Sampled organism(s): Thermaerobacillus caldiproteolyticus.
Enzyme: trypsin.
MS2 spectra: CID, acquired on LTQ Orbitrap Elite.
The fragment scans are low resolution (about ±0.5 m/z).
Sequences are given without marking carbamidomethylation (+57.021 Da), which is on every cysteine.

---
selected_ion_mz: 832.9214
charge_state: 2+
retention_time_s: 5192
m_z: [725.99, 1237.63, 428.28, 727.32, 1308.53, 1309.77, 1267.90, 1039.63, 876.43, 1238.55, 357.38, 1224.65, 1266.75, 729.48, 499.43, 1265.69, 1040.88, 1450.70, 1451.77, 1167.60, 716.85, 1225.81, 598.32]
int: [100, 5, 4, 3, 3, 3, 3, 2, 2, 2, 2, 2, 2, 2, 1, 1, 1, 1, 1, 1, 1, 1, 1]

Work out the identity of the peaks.
y4 (428.28), y8 (876.43), y9 +Y (1039.63), y13^2 (725.99), b11 (1237.63), b12 +A (1308.53), b11 M+1 (1238.55)

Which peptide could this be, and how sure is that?
DVPEGQYFMVAAPLK (99%)

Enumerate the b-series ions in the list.
b11 and b12.

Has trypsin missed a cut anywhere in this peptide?
No, none.